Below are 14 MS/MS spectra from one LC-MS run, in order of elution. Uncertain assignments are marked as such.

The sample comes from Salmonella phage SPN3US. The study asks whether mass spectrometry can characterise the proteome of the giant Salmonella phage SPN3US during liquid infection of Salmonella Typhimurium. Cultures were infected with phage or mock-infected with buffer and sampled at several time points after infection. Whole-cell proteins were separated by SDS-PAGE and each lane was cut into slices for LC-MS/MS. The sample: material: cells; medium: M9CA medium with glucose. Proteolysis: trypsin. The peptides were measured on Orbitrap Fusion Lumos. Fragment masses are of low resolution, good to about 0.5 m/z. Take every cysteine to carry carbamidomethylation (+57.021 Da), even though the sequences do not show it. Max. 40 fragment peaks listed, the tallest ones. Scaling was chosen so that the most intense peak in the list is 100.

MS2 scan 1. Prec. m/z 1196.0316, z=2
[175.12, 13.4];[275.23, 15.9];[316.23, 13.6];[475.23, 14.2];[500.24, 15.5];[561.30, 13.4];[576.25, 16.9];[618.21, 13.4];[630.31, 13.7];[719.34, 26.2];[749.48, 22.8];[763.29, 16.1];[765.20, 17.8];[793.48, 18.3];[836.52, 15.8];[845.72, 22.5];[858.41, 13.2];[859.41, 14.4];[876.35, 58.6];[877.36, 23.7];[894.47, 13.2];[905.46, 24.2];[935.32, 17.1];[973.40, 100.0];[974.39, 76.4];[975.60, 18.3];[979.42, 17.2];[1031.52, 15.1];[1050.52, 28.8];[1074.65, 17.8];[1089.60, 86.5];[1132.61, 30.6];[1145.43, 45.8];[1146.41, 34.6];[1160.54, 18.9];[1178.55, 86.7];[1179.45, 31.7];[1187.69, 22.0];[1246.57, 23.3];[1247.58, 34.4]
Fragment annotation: 275.23 is y3 | 1074.65 is y10 | 1246.57 is y12 | 845.72 is y16(2+) | 858.41 is b7 | 973.40 is b8 | 1145.43 is b10 | 836.52 is y16-H2O(2+) | 974.39 is b8 M+1 | 1146.41 is b10 M+1
Possible peptides:
- TNDQQDRDGN[Deamidated]GDRAESWAVGAK | low, 45%

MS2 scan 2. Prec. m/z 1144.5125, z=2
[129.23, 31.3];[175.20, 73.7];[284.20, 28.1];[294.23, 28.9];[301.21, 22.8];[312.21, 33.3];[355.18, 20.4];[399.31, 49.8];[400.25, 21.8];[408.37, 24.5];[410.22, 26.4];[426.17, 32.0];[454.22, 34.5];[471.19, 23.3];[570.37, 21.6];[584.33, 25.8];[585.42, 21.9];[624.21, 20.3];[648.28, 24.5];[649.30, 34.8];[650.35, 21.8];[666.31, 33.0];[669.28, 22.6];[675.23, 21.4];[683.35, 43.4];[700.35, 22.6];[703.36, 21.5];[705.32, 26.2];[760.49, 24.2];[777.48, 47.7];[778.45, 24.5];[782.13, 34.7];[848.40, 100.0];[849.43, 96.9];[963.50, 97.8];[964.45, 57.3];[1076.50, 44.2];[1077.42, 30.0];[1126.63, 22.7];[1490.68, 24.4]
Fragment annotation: 175.20 is y1 | 312.21 is y2 | 399.31 is y3 | 649.30 is y5 | 777.48 is y6 | 848.40 is y7 | 963.50 is y8 | 1076.50 is y9 | 471.19 is b5 | 700.35 is b7 | 294.23 is y2-H2O | 760.49 is y6-NH3 | 454.22 is b5-NH3 | 683.35 is b7-NH3 | 778.45 is y6 M+1 | 964.45 is y8 M+1 | 1077.42 is y9 M+1
Possible peptides:
- LGDNANDVYSYLN[Deamidated]AQSYSHR | moderate, 75%
- LGDNANDVYSYLNAQ[Deamidated]SYSHR | very low, 20%
The peaks do not settle the modification site.

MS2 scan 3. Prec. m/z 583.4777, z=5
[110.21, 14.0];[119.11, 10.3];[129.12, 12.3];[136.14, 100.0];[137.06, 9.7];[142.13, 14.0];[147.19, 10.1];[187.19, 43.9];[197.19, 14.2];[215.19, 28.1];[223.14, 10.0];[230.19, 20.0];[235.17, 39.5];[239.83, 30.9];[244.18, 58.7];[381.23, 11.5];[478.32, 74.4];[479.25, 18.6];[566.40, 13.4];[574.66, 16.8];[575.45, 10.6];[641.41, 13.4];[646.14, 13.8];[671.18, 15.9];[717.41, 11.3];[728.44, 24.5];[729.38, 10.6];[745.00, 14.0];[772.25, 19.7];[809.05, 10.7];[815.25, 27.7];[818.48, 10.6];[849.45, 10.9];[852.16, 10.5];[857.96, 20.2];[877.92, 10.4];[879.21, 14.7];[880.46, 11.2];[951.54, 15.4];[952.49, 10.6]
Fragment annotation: 147.19 is y1 | 244.18 is y2 | 381.23 is y3 | 478.32 is y4 | 239.83 is y4(2+) | 641.41 is y5 | 728.44 is y6 | 772.25 is y20(3+) | 857.96 is y22(3+) | 215.19 is b2 | 879.21 is b14(2+) | 129.12 is y1-H2O | 197.19 is b2-H2O | 187.19 is a2 | 110.21 is imm(H) | 136.14 is imm(Y) | 479.25 is y4 M+1 | 729.38 is y6 M+1
Possible peptides:
- LTQEQMDNFRQEVHGN[Deamidated]GLSSYPHPK | low, 40%
- LTQEQMDN[Deamidated]FRQEVHGNGLSSYPHPK | very low, 10%
- LTQEQ[Deamidated]MDNFRQEVHGNGLSSYPHPK | very low, 5%
- LTQEQMDNFRQ[Deamidated]EVHGNGLSSYPHPK | very low, 5%
The peaks do not settle the modification site.

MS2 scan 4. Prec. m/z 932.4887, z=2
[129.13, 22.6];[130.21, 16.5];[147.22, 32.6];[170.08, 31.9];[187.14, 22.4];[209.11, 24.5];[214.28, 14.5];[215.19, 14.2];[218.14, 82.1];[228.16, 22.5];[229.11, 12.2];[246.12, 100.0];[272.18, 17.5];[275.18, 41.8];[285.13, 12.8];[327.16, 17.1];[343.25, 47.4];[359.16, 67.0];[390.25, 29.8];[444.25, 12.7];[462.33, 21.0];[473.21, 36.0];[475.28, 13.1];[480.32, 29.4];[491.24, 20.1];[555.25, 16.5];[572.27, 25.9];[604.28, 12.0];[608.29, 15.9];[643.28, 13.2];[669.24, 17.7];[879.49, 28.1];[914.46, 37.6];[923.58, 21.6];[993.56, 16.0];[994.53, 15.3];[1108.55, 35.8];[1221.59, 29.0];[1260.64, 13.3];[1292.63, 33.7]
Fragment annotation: 147.22 is y1 | 343.25 is y3 | 480.32 is y4 | 608.29 is y5 | 879.49 is y8 | 994.53 is y9 | 1108.55 is y10 | 1221.59 is y11 | 1292.63 is y12 | 359.16 is b3 | 473.21 is b4 | 572.27 is b5 | 643.28 is b6 | 129.13 is y1-H2O | 462.33 is y4-H2O | 555.25 is b5-NH3 | 218.14 is a2 | 228.16 is y2-H2O or b2-H2O | 246.12 is b2 or y2 | 923.58 is precursor-H2O(2+)
Possible peptides:
- NMINVALNN[Deamidated]GTLQHPVK | moderate, 80%
- NMINVALN[Deamidated]NGTLQHPVK | very low, 15%
The peaks do not settle the modification site.

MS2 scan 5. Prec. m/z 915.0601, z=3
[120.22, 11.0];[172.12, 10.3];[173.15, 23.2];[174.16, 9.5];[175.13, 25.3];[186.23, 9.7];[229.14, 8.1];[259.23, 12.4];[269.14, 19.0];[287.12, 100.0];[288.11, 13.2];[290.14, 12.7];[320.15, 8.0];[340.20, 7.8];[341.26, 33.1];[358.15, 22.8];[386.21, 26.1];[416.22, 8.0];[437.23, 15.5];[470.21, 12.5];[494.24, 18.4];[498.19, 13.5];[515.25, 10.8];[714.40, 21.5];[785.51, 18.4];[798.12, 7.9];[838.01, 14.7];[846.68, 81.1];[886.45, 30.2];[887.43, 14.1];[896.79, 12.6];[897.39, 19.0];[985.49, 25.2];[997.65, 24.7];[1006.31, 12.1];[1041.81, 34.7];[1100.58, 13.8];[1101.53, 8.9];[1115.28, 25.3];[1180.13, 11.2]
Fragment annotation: 175.13 is y1 | 290.14 is y2 | 437.23 is y3 | 494.24 is y4 | 714.40 is y6 | 785.51 is y7 | 886.45 is y8 | 985.49 is y9 | 1100.58 is y10 | 798.12 is y14(2+) | 846.68 is y15(2+) | 897.39 is y16(2+) | 1041.81 is y18(2+) | 1115.28 is y19(2+) | 173.15 is b2 | 287.12 is b3 | 386.21 is b4 | 515.25 is b5 | 269.14 is b3-H2O | 498.19 is b5-NH3 | 259.23 is a3 | 1006.31 is y17(2+) or b18-H2O(2+) | 120.22 is imm(F) | 887.43 is y8 M+1 | 1101.53 is y10 M+1
Possible peptides:
- DGNVEFAW[Dioxidation]TPNENHDVTAGYGFDR | high, 90%

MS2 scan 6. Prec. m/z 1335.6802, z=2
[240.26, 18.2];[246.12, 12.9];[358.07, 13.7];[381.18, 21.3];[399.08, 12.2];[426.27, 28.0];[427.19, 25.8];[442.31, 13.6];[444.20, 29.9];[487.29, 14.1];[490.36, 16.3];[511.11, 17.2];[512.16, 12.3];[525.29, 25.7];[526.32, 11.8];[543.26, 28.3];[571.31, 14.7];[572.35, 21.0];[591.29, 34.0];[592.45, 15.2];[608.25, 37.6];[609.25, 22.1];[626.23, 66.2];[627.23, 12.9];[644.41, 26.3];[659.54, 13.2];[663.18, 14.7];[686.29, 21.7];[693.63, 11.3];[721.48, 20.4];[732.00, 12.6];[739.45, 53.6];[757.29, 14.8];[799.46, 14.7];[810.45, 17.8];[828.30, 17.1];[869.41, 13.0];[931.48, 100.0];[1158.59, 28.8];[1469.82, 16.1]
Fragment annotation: 246.12 is y2 | 490.36 is y4 | 591.29 is y5 | 931.48 is y9 | 1158.59 is y12 | 1469.82 is y15 | 444.20 is b4 | 543.26 is b5 | 757.29 is b7 | 828.30 is b8 | 240.26 is b2-H2O | 426.27 is b4-H2O | 525.29 is b5-H2O | 626.23 is b6-H2O | 739.45 is b7-H2O | 810.45 is b8-H2O | 644.41 is b6 or y6-H2O | 592.45 is y5 M+1
Possible peptides:
- [Acetyl]-TNGEVTLAGGATSPLTGGLPATATEDVK | very low, 35%

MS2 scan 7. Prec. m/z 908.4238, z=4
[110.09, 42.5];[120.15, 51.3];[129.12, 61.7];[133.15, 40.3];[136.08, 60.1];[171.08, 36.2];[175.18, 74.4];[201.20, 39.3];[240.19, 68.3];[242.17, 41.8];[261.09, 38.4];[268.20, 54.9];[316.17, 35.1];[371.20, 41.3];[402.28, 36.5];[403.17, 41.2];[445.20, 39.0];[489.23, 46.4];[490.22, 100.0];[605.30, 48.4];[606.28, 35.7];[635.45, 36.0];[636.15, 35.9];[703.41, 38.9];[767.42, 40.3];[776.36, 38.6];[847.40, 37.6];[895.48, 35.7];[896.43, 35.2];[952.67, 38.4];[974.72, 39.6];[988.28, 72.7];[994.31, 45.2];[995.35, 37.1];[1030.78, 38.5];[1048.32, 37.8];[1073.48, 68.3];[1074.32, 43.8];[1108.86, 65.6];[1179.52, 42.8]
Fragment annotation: 175.18 is y1 | 402.28 is y3 | 489.23 is y4 | 636.15 is y5 | 767.42 is y6 | 895.48 is y7 | 371.20 is b3 | 776.36 is b6 | 1073.48 is b18(2+) | 1048.32 is b26(3+) | 110.09 is imm(H) | 120.15 is imm(F)
Possible peptides:
- VRDEFETFFHRPQ[Deamidated]TLALGVCNGCQMM[Oxidation]SNLR | very low, 20%
- VRDEFETFFHRPQTLALGVCN[Deamidated]GCQMM[Oxidation]SNLR | very low, 10%
The peaks do not settle the modification site.

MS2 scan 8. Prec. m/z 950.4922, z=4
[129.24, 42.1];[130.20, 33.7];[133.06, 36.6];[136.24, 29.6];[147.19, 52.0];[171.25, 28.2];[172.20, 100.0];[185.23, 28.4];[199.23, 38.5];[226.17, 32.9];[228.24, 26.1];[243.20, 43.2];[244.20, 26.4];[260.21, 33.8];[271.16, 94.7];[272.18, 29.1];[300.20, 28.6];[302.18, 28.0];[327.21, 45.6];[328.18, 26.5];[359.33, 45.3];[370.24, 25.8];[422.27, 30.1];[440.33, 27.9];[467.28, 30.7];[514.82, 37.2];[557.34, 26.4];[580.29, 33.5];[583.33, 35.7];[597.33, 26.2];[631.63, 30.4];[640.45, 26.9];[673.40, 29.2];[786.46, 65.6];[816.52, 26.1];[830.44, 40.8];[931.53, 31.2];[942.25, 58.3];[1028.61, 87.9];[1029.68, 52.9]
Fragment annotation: -
Possible peptides: no confident match

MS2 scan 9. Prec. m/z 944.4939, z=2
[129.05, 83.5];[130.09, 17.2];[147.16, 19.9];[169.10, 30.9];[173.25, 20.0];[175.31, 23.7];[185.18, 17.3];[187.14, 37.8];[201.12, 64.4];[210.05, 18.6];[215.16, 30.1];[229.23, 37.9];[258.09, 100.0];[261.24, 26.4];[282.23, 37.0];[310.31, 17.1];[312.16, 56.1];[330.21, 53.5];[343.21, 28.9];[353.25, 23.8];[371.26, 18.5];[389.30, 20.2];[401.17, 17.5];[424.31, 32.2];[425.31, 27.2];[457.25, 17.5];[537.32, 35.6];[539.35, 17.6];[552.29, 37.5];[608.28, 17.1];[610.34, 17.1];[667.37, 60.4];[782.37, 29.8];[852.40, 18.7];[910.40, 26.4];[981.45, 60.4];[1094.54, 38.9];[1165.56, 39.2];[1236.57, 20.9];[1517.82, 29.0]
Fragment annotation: 389.30 is y3 | 552.29 is y4 | 667.37 is y5 | 782.37 is y6 | 910.40 is y7 | 981.45 is y8 | 1094.54 is y9 | 1165.56 is y10 | 1236.57 is y11 | 1517.82 is y14 | 129.05 is b2 | 258.09 is b3 | 539.35 is b6 | 353.25 is b4-H2O | 343.21 is a4 | 371.26 is b4 or y3-H2O
Possible peptides:
- GAEIPALAALAQN[Deamidated]DYTIR | very high, 98%

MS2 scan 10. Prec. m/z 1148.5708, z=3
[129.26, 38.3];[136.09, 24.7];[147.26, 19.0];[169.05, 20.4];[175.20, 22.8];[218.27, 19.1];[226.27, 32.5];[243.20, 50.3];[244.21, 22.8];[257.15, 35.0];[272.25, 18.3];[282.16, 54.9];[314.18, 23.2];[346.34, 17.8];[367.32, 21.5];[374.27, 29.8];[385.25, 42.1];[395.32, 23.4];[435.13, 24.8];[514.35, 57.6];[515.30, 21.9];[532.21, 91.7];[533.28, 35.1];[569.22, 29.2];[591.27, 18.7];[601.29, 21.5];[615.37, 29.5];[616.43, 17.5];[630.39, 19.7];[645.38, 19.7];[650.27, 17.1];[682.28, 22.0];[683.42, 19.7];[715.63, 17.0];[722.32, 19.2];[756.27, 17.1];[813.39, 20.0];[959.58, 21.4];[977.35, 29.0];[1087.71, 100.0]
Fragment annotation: 147.26 is y1 | 218.27 is y2 | 346.34 is y3 | 591.27 is y5 | 722.32 is y6 | 977.35 is y17(2+) | 257.15 is b3 | 385.25 is b4 | 532.21 is b5 | 813.39 is b8 | 367.32 is b4-H2O | 514.35 is b5-H2O | 682.28 is b7-H2O | 129.26 is y1-H2O or b3(2+) | 136.09 is imm(Y) | 533.28 is b5 M+1
Possible peptides:
- AANKFPAIIYGGSEAPIAIELDHDQ[Deamidated]VMNMQAK | very low, 35%
- AANKFPAIIYGGSEAPIAIELDHDQVMNMQAK selected as M+1 | very low, 5%

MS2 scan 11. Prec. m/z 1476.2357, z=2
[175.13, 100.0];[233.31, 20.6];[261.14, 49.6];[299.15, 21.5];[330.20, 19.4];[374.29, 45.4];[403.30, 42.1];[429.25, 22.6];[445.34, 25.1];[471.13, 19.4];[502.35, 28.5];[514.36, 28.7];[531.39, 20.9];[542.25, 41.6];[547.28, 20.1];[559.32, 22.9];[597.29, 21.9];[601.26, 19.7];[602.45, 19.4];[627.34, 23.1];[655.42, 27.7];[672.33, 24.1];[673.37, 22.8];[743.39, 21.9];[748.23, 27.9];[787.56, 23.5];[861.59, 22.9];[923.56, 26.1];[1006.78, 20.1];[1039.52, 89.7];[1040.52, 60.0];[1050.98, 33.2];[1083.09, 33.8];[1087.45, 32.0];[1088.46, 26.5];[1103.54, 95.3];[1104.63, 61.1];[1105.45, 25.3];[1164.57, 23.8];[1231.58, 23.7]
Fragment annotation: 175.13 is y1 | 403.30 is y3 | 502.35 is y4 | 601.26 is y5 | 748.23 is y6 | 1103.54 is y9 | 1231.58 is y10 | 923.56 is y16(2+) | 261.14 is b2 | 374.29 is b3 | 445.34 is b4 | 559.32 is b5 | 672.33 is b6 | 787.56 is b7 | 542.25 is b5-NH3 | 655.42 is b6-NH3 | 1087.45 is b10-H2O | 233.31 is a2 | 531.39 is a5 | 1104.63 is y9 M+1
Possible peptides:
- FLLANLN[Deamidated]GFNPATDMVKPEEM[Oxidation]VVLDR selected as M+1 | moderate, 70%
- FLLANLNGFN[Deamidated]PATDMVKPEEM[Oxidation]VVLDR selected as M+1 | very low, 15%

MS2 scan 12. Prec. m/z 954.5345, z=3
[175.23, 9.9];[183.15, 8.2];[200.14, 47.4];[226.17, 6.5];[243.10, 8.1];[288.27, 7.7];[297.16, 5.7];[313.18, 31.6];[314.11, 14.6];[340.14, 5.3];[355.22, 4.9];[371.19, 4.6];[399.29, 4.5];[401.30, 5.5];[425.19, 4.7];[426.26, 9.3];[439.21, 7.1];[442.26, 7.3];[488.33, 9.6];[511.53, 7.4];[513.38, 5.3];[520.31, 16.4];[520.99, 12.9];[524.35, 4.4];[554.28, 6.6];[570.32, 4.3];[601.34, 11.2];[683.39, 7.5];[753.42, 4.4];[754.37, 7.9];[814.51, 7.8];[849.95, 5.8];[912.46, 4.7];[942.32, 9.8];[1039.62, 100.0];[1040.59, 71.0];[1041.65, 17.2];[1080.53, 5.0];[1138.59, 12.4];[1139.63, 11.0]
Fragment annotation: 175.23 is y1 | 288.27 is y2 | 401.30 is y3 | 488.33 is y4 | 601.34 is y5 | 814.51 is y7 | 1039.62 is y9 | 520.31 is y9(2+) | 1138.59 is y10 | 200.14 is b2 | 313.18 is b3 | 426.26 is b4 | 554.28 is b5 | 683.39 is b6 | 754.37 is b7 | 912.46 is b9 | 183.15 is b2-NH3 | 1080.53 is b11-H2O | 1040.59 is y9 M+1 | 1139.63 is y10 M+1
Possible peptides:
- AQILQQ[Deamidated]AGTSVLAQANQVPQNVLSLLR | moderate, 70%
- AQILQ[Deamidated]QAGTSVLAQANQVPQNVLSLLR | very low, 10%
The peaks do not settle the modification site.

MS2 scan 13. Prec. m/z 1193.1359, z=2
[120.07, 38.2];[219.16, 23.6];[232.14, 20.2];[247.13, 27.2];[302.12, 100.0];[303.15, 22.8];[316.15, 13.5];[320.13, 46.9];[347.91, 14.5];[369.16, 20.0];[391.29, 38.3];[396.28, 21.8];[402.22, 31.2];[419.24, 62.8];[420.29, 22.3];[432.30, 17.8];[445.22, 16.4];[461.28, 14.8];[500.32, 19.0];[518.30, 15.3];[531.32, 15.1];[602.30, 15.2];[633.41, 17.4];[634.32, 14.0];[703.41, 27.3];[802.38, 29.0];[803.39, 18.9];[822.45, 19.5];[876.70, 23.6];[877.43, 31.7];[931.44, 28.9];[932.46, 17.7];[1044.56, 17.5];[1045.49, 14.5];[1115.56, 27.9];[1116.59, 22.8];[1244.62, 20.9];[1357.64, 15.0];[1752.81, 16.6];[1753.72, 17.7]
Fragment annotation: 232.14 is y2 | 402.22 is y4 | 531.32 is y5 | 602.30 is y6 | 703.41 is y7 | 802.38 is y8 | 931.44 is y9 | 1044.56 is y10 | 1115.56 is y11 | 1244.62 is y12 | 1357.64 is y13 | 1752.81 is y17 | 877.43 is y17(2+) | 320.13 is b3 | 419.24 is b4 | 518.30 is b5 | 633.41 is b6 | 302.12 is b3-H2O | 500.32 is b5-H2O | 391.29 is a4 | 120.07 is imm(F) | 420.29 is b4 M+1 | 803.39 is y8 M+1 | 932.46 is y9 M+1 | 1045.49 is y10 M+1 | 1116.59 is y11 M+1 | 1753.72 is y17 M+1
Possible peptides:
- ATFVVDPQGIIQ[Deamidated]AIEVTAEGIGR | low, 40%

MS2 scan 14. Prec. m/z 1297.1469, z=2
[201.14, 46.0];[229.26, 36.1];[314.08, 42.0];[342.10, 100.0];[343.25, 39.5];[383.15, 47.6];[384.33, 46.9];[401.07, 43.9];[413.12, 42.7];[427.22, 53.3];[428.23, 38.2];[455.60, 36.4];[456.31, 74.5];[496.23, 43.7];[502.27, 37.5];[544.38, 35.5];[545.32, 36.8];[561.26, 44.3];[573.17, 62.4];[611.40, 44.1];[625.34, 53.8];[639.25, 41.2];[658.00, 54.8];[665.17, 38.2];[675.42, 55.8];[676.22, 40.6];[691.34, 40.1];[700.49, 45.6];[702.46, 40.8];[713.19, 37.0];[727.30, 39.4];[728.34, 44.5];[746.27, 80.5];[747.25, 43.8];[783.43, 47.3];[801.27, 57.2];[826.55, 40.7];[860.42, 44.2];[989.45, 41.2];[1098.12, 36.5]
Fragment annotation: 561.26 is y5 | 860.42 is y8 | 702.46 is y13(2+) | 342.10 is b3 | 413.12 is b4 | 801.27 is b8 | 496.23 is b5-H2O | 201.14 is a2 | 314.08 is a3
Possible peptides:
- LDIATGETIEFAEVLMIAN[Deamidated]GEEVK | high, 85%